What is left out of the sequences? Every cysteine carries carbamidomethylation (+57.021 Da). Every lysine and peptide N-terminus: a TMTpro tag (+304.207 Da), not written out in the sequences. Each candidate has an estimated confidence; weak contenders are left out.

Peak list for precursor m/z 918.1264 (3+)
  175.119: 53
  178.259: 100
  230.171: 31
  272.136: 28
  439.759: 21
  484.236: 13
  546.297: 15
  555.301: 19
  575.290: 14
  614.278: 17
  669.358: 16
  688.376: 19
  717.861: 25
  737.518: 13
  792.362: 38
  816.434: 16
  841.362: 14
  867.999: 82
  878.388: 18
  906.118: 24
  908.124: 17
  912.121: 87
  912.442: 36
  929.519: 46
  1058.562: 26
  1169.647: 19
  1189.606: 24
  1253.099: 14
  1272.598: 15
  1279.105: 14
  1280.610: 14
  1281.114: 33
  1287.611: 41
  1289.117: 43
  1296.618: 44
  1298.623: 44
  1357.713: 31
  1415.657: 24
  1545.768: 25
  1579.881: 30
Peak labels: none made
Candidate sequences: no peptide assigned

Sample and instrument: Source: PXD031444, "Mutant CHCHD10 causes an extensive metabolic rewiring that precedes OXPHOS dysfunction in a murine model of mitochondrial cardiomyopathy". The specimen is from Mus musculus. Sample conditions: material: heart. The digestion used trypsin. MS2 spectra: HCD, acquired on Orbitrap Fusion Lumos.